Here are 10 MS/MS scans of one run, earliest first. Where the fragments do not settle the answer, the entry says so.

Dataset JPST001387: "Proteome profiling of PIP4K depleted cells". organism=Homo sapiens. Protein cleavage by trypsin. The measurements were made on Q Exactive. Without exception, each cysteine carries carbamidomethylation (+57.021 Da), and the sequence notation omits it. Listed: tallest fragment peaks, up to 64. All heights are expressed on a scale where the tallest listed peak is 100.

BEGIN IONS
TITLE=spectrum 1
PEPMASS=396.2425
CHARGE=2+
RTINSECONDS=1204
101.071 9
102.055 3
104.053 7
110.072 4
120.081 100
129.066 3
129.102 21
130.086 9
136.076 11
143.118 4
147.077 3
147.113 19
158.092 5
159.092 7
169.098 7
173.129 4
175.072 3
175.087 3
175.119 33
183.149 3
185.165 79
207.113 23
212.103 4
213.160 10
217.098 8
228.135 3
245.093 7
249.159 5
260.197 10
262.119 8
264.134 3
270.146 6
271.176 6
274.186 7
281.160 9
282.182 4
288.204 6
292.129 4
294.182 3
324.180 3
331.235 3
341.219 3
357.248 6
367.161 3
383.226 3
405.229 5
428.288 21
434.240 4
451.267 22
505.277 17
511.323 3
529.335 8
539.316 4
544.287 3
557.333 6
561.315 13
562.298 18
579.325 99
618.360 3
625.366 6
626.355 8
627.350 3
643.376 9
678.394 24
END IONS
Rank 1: INKAAFK, probability 0.55; other, probability 0.45
Neutral mass: 790.470 Da
Annotation:
- y1, 147.113
- y2, 294.182
- y6, 678.394
- b2, 228.135
- y1-18, 129.102
- y1-17, 130.086
- b6-18, 627.350
- int KAA, 271.176
- imm. F, 120.081

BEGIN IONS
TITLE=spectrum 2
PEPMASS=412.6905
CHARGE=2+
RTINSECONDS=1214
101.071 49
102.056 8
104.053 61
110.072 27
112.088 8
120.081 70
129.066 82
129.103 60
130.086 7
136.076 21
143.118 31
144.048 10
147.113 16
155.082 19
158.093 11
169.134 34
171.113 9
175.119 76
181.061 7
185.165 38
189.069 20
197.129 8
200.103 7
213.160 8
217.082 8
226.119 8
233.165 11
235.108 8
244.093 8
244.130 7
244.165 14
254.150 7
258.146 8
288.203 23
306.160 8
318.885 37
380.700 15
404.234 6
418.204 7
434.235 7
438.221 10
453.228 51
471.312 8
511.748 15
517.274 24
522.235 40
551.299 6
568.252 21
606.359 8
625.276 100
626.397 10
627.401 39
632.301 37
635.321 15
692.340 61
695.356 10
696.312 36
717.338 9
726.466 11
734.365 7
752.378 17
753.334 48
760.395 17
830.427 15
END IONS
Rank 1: AGAGDFMR, probability 0.99
Mods: none; Neutral mass: 823.366 Da
Annotation:
- y1, 175.119
- y2, 306.160
- y3, 453.228
- y4, 568.252
- y5, 625.276
- y6, 696.312
- y7, 753.334
- b2, 129.066
- b3, 200.103
- y1-17, 158.093
- a2, 101.071
- int AGD, 244.093
- imm. M, 104.053
- imm. R-17, 112.088
- imm. F, 120.081
Likely co-fragmented peptide: VLFDKDVNER (3+), giving b2 213.160, y3 418.204, y4 517.274, y5 632.301, y6 760.395

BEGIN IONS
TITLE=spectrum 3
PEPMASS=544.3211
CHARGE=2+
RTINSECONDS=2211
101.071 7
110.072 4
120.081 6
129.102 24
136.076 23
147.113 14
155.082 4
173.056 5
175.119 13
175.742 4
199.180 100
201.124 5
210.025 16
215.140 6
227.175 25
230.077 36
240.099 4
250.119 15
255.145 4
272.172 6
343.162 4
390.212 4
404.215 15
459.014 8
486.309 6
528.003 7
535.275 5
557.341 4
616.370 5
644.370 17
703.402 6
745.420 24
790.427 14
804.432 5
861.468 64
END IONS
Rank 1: LIASSLVAGEK, probability 0.99
Mods: none; Neutral mass: 1086.628 Da
Annotation:
- y1, 147.113
- y4, 404.215
- y6, 616.370
- y7, 703.402
- y8, 790.427
- y9, 861.468
- b2, 227.175
- y1-18, 129.102
- a2, 199.180
- int SL, 201.124
Likely co-fragmented peptide: DNLTSATLPR (2+), giving y1 175.119, b2 230.077, y2 272.172, b3 343.162, y5 557.341, y6 644.370, y7 745.420

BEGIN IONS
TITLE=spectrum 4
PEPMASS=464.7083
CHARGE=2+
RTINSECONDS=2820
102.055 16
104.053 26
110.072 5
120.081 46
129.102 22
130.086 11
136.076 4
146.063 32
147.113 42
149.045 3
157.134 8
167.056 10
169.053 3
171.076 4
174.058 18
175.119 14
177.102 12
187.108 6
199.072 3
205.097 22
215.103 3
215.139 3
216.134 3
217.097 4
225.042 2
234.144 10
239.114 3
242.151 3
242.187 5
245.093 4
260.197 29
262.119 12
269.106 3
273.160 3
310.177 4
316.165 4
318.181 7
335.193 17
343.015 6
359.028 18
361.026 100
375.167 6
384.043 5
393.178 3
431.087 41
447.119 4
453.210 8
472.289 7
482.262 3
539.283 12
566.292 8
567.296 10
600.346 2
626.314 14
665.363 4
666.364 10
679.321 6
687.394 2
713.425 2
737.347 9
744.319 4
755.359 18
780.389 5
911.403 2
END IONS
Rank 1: (ac)-MESGFTSK, probability 0.99
Mods: acetylation on the N-terminus; Neutral mass: 927.402 Da
Annotation:
- y1, 147.113
- y2, 234.144
- y3, 335.193
- y4, 482.262
- y5, 539.283
- y6, 626.314
- y7, 755.359
- b1, 174.058
- y1-18, 129.102
- y1-17, 130.086
- y2-18, 216.134
- y7-18, 737.347
- a1, 146.063
- int SGFT, 393.178
- imm. E, 102.055
- imm. M, 104.053
- imm. F, 120.081

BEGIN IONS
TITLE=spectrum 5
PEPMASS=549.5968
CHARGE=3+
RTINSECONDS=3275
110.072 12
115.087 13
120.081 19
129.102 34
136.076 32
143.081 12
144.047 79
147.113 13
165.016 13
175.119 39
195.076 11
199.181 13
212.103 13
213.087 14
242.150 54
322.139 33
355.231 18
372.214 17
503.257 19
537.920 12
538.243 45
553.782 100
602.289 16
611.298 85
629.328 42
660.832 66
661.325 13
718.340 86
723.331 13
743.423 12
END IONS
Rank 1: NPDVDTSFLPDRDR, probability 0.90
Mods: none; Neutral mass: 1645.769 Da
Annotation:
- y1, 175.119
- y8^2+, 503.257
- y9^2+, 553.782
- y10^2+, 611.298
- y11^2+, 660.832
- y12^2+, 718.340
- b2, 212.103
- y10-18^2+, 602.289
- b2-17, 195.076
- int PD, 213.087
- imm. F, 120.081

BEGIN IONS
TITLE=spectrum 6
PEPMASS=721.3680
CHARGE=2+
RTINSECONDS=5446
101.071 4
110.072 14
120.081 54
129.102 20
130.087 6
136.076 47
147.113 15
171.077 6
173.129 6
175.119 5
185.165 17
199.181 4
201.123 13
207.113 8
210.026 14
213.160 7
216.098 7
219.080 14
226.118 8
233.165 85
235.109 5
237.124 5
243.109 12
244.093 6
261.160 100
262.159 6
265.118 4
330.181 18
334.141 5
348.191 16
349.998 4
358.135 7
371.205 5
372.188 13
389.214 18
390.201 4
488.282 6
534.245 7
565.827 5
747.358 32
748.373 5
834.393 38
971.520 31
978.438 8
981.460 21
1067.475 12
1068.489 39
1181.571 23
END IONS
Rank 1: LFLSFSGSDVQNK, probability 0.99
Mods: none; Neutral mass: 1440.721 Da
Annotation:
- y1, 147.113
- y3, 389.214
- y4, 488.282
- y7, 747.358
- y8, 834.393
- y9, 981.460
- y10, 1068.489
- b2, 261.160
- b11, 1181.571
- y1-18, 129.102
- y1-17, 130.087
- y3-18, 371.205
- y3-17, 372.188
- a2, 233.165
- int LS-28, 173.129
- int LS, 201.123
- int SF-28, 207.113
- int SF, 235.109
- int QN, 243.109
- int FLS-18, 330.181
- int FLS, 348.191
- imm. Q, 101.071
- imm. F, 120.081

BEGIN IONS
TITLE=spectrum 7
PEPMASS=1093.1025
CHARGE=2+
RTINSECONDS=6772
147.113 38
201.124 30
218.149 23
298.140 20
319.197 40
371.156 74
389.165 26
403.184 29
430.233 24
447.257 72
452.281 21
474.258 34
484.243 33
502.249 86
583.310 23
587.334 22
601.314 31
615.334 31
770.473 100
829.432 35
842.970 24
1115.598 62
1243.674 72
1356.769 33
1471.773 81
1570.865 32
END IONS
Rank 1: ISDSVLVDIKDTEPLIQTAK, probability 0.99
Mods: none; Neutral mass: 2184.190 Da
Annotation:
- y1, 147.113
- y2, 218.149
- y3, 319.197
- y4, 447.257
- y7, 770.473
- y10, 1115.598
- y11, 1243.674
- y12, 1356.769
- y13, 1471.773
- y14, 1570.865
- b2, 201.124
- b4, 403.184
- b5, 502.249
- b6, 615.334
- b8, 829.432
- y4-17, 430.233
- b3-18, 298.140
- b5-18, 484.243
- a5, 474.258
- a6, 587.334
- int SDSV, 389.165

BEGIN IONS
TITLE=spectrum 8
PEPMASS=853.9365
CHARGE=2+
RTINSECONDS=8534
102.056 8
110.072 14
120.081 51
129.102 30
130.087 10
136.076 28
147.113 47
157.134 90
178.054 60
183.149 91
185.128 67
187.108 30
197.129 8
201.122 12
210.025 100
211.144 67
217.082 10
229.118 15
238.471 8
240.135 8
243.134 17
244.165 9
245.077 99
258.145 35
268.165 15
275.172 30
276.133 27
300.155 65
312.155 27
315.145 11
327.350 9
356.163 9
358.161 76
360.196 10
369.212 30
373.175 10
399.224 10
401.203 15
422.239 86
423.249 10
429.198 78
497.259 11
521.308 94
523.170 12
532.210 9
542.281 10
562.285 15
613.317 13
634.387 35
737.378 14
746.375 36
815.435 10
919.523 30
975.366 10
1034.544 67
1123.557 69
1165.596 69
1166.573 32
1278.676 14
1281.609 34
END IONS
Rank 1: ALDELMDGDIIVFQK, probability 0.99
Mods: none; Neutral mass: 1705.858 Da
Annotation:
- y1, 147.113
- y2, 275.172
- y3, 422.239
- y4, 521.308
- y5, 634.387
- y8, 919.523
- y9, 1034.544
- y10, 1165.596
- y11, 1278.676
- b2, 185.128
- b3, 300.155
- b4, 429.198
- b5, 542.281
- y1-18, 129.102
- y1-17, 130.087
- y2-17, 258.145
- a2, 157.134
- a4, 401.203
- int LD-28, 201.122
- int DE-28, 217.082
- int LD, 229.118
- int EL, 243.134
- int DE, 245.077
- int FQ, 276.133
- int LDE, 358.161
- int GDII, 399.224
- imm. E, 102.056
- imm. F, 120.081

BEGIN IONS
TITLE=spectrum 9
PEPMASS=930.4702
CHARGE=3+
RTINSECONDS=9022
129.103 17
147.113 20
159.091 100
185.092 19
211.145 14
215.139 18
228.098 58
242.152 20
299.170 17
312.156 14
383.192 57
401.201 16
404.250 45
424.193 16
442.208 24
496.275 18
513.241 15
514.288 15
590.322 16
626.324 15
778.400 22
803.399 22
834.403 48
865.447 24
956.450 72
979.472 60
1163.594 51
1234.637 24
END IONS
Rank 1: ELSAIGSDTTPLPSWAALNSSTWGSLK, probability 0.90
Mods: none; Neutral mass: 2788.389 Da
Annotation:
- y1, 147.113
- y4, 404.250
- y5, 590.322
- y7, 778.400
- y8, 865.447
- y9, 979.472
- y11, 1163.594
- y12, 1234.637
- b4, 401.201
- b5, 514.288
- y1-18, 129.103
- b3-18, 312.156
- b4-18, 383.192
- b5-18, 496.275
- a2, 215.139
- int PS, 185.092
- int PL, 211.145
- int ALN, 299.170
- int PSWA, 442.208
- int PSWAA, 513.241
- int PSWAAL, 626.324
- imm. W, 159.091

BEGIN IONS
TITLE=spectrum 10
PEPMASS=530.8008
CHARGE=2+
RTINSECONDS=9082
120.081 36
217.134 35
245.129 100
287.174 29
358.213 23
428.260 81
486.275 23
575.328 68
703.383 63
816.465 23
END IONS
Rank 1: MLLGQKSQR, probability 0.90
Mods: none; Neutral mass: 1059.587 Da
Annotation:
- y6, 703.383
- y7, 816.465
- b2, 245.129
- b3, 358.213
- a2, 217.134